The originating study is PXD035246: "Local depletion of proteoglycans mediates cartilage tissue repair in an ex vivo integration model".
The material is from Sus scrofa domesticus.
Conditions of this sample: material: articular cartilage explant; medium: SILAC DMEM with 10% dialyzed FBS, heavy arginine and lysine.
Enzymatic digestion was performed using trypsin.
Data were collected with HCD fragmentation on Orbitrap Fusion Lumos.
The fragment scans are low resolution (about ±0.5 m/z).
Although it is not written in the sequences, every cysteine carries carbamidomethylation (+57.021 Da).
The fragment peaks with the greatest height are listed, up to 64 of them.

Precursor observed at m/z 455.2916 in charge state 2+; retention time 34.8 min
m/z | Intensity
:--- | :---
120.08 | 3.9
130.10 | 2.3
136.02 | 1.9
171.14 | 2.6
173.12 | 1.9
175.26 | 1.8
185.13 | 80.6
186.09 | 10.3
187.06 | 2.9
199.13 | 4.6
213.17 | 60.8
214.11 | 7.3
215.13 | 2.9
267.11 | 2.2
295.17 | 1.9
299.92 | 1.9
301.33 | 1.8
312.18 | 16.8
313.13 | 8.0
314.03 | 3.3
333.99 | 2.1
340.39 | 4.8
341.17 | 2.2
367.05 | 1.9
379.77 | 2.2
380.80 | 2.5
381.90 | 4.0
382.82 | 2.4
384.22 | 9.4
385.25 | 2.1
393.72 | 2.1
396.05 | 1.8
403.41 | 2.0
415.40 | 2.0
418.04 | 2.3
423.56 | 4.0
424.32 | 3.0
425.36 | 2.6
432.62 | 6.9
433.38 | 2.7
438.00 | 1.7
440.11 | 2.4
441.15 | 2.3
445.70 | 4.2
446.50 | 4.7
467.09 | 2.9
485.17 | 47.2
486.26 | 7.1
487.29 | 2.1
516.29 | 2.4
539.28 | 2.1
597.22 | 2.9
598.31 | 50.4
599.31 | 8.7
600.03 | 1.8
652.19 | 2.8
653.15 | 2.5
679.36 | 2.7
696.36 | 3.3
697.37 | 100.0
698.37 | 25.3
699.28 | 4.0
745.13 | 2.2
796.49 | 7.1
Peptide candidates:
* LVVITAGAR[Label:13C(6)15N(4)]: 0.99
Monoisotopic mass: 908.5683 Da; Backbone bonds with an ion: 6 of 8; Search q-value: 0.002; Measured neutral mass: 908.569 Da; Order not shown by the fragments: G7-R9
Ions assigned: y(1) or a(2) 185.13 | b(2) 213.17 | b(3) 312.18 | y(3) 313.13 | y(4) 384.22 | y(4) 13C 385.25 | y(5) 485.17 | y(5) 13C 486.26 | y(6) 598.31 | y(6) 13C 599.31 | y(7)-H2O 679.36 | y(7) 697.37 | y(7) 13C 698.37 | y(8) 796.49